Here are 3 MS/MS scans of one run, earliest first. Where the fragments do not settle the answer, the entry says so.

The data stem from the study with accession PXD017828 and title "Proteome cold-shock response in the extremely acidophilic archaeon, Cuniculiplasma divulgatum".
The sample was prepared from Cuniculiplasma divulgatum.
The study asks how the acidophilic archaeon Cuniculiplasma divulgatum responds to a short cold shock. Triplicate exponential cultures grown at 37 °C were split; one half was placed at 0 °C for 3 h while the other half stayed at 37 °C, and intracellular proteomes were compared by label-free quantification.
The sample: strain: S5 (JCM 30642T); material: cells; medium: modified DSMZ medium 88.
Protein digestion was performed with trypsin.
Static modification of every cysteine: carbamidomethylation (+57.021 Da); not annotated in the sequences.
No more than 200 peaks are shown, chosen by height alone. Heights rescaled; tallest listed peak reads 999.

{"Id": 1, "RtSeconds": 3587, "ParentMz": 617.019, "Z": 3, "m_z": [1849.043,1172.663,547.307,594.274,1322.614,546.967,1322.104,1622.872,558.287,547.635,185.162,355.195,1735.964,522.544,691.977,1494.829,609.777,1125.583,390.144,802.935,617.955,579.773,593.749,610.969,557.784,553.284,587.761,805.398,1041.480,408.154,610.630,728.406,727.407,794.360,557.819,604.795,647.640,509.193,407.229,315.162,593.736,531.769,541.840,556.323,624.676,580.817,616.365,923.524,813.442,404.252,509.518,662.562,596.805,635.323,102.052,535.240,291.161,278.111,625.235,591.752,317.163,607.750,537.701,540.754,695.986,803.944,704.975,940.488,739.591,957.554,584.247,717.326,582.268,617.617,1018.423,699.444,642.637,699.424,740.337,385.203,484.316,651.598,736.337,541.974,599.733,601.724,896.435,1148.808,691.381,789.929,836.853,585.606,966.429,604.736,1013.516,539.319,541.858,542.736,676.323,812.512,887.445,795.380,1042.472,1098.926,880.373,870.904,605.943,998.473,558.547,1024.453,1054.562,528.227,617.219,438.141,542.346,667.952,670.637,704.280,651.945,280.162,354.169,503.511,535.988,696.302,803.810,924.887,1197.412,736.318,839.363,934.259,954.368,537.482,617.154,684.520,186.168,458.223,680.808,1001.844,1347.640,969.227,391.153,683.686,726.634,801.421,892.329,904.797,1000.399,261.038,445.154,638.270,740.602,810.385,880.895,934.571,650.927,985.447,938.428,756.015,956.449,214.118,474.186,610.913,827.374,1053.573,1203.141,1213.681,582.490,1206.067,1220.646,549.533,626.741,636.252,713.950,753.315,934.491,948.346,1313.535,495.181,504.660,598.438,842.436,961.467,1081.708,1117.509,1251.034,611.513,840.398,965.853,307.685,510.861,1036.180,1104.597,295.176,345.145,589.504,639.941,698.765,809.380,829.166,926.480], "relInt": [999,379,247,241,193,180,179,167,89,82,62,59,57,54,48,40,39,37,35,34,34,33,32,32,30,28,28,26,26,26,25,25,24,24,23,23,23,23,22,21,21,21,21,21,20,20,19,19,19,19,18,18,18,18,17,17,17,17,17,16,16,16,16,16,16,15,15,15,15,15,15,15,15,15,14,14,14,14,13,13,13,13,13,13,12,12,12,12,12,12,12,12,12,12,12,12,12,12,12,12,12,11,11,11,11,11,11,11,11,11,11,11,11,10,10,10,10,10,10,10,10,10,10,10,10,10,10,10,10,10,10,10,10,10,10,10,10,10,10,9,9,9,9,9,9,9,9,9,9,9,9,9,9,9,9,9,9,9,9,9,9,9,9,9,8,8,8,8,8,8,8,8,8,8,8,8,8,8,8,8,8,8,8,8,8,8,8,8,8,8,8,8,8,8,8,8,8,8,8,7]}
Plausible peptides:
1. LLEIETNIHSPVVIGSK: fairly confident, 90%
Modified residues: none; Monoisotopic mass: 1848.0357 Da; Explained intensity: 24%; Observed mass: 1848.035 Da; Order not shown by the fragments: E3-N7, H9-S10, P11-V13, G15-K17
Identified fragments: y3 = 291.161, y4 = 404.252, y7 = 699.444, y15-H2O++ = 802.935, b7 = 813.442, y9 = 923.524, y15 = 1622.872, y16 = 1735.964, parent = 1849.043

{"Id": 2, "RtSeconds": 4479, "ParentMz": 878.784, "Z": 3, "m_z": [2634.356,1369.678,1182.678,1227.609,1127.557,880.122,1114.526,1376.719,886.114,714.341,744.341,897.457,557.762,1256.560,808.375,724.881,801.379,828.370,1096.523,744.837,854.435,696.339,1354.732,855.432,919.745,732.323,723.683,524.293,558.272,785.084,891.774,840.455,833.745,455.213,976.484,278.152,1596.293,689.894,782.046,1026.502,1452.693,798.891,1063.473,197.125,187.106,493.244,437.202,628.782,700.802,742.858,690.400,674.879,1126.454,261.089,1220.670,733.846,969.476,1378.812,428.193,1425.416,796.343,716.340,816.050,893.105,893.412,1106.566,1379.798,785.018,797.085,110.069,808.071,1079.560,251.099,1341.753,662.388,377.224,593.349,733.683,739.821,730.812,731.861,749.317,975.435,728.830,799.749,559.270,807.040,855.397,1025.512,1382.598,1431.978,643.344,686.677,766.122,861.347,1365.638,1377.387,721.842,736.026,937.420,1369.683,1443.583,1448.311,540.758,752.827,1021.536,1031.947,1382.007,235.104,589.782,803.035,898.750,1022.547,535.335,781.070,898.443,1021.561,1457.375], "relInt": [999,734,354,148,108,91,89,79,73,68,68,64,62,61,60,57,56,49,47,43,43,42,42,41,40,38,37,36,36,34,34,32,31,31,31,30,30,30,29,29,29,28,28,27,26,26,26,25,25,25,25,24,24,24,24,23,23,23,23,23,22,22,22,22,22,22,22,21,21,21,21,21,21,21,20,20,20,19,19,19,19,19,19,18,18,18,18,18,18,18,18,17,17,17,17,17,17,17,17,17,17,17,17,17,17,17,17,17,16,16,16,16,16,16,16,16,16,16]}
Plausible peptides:
1. ENLPERDELCPVPLNELNELLK: tentative, 60%
Observed mass: 2633.330 Da
Identified fragments: b4-NH3 = 437.202, b10++ = 628.782, y12++ = 689.894, y12++ M+1 = 690.400, b9 = 1096.523, y10 = 1182.678, b10 = 1256.560, y12 = 1378.812, b12 = 1452.693, parent = 2634.356

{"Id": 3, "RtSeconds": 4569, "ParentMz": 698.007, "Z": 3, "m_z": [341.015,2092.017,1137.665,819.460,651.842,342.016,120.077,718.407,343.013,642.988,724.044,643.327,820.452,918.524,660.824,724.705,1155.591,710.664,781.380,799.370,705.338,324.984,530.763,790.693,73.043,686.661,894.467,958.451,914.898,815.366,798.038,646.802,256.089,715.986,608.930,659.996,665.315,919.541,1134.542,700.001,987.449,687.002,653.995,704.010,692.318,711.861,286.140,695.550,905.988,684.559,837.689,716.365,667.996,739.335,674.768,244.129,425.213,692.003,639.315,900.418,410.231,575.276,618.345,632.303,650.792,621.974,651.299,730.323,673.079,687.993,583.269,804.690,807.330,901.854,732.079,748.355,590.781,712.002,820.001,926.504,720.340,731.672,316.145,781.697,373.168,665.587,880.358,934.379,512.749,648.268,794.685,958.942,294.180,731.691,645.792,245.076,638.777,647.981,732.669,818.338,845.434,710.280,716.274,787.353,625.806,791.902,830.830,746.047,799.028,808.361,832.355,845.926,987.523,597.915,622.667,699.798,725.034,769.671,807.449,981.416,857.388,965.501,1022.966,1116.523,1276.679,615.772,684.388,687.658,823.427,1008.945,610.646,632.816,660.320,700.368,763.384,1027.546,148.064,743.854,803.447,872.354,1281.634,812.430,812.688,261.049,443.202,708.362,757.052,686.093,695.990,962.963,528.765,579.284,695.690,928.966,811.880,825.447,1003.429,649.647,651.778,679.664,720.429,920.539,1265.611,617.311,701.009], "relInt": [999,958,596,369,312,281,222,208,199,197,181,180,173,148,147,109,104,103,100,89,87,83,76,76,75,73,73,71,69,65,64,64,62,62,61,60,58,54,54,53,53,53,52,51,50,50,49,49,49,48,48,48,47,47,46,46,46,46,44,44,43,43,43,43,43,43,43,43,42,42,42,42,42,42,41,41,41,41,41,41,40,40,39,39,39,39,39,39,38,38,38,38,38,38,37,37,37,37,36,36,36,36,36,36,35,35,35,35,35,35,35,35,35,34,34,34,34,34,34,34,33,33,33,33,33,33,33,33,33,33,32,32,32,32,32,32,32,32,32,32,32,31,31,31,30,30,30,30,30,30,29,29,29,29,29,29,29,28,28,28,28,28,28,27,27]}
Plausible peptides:
1. SDISTILDIFSTPSDSHEK: fairly confident, 90%
Modified residues: none; Monoisotopic mass: 2091.0008 Da; Explained intensity: 3%; Observed mass: 2090.999 Da; Order not shown by the fragments: S1-D8, I9-F10, P13-K19
Identified fragments: parent-H2O+++ = 692.003, y7 = 799.370, b8 = 845.434, y8 = 900.418, y9 = 987.449, y10-H2O = 1116.523